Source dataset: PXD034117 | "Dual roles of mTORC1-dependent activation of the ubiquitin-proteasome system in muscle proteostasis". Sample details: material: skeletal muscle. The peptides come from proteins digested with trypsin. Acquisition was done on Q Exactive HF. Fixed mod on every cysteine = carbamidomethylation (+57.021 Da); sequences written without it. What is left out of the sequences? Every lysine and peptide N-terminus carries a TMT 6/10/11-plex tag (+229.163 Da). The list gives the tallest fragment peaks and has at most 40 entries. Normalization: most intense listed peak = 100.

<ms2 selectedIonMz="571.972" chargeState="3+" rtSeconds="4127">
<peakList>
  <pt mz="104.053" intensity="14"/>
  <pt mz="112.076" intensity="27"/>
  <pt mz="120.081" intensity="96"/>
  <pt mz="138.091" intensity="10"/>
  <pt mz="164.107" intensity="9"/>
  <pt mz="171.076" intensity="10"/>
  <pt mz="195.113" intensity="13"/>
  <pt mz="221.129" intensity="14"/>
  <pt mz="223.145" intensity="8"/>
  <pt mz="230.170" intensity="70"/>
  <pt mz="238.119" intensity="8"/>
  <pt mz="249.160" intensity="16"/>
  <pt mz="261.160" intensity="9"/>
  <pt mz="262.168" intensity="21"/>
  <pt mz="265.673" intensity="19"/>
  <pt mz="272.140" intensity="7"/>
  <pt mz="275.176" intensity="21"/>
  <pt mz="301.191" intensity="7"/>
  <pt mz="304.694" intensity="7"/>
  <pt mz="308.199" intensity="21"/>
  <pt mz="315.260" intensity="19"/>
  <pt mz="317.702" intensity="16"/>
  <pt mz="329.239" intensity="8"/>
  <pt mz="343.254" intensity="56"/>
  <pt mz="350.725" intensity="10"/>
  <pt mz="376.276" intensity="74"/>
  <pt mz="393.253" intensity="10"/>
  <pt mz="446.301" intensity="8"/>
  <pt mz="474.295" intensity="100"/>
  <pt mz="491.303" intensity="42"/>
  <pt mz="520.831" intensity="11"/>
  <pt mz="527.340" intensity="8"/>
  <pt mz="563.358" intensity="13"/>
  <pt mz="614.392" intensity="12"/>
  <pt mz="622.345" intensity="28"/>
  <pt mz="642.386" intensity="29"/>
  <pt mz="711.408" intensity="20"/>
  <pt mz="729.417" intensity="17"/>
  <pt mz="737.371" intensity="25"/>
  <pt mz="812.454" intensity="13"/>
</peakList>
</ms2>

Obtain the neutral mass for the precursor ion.
(m/z − 1.00728) × 3 = 1712.894 Da.

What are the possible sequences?
* IMPASTFDMDK, probability 99%

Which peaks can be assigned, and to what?
376.28 y1 | 491.30 y2 | 622.35 y3 | 737.37 y4 | 343.25 b1 | 474.30 b2 | 642.39 b4 | 729.42 b5 | 711.41 b5-H2O | 812.45 b6-H2O | 315.26 a1 | 446.30 a2 | 614.39 a4 | 104.05 imm. M | 120.08 imm. F | 230.17 intact tag

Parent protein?
Carnosine N-methyltransferase (Carnmt1, Q80UY1), residues 138 to 148.

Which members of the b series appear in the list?
b1, b2, b4 and b5.

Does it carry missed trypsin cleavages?
No missed sites.